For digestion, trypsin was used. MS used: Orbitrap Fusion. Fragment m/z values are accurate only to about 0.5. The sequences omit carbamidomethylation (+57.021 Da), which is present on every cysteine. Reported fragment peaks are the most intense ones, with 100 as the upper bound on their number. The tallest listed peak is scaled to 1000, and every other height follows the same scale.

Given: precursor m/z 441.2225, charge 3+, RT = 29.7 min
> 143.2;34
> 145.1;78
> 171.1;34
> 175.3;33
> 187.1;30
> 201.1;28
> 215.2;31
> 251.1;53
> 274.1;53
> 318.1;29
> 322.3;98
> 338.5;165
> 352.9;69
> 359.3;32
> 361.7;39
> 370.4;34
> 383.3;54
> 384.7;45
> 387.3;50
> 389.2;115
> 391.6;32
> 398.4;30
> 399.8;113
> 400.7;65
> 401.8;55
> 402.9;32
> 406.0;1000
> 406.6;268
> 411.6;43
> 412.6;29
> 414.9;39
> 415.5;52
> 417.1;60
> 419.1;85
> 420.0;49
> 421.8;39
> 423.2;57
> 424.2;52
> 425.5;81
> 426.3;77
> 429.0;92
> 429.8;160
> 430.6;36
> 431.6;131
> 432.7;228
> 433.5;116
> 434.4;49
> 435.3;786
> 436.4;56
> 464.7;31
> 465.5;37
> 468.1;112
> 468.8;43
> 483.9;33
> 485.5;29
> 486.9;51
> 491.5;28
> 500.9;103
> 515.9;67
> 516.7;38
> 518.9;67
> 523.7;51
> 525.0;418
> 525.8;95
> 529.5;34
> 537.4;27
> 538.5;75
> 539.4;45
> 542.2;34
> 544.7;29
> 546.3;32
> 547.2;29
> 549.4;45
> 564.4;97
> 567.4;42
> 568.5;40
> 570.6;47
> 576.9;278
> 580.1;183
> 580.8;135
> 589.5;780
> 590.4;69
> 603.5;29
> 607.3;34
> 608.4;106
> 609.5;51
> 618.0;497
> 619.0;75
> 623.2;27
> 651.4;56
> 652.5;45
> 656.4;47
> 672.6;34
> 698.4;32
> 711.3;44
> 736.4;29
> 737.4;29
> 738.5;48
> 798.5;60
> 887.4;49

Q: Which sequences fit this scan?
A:
#1 SGELHFSELFR, probability 99%

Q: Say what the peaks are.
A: 145.1: b2; 175.3: y1; 274.1: b3; 322.3: y2; 387.3: b4; 399.8: y6 2+; 435.3: y3; 436.4: y3 isotope; 500.9: b9 2+; 525.0: y8 2+; 564.4: y4; 589.5: y9 2+; 618.0: y10 2+; 651.4: y5; 798.5: y6; 887.4: b8

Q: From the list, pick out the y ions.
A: y1, y2, y3, y4, y5, y6, y8, y9 and y10.

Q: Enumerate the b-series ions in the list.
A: b2, b3, b4, b8 and b9.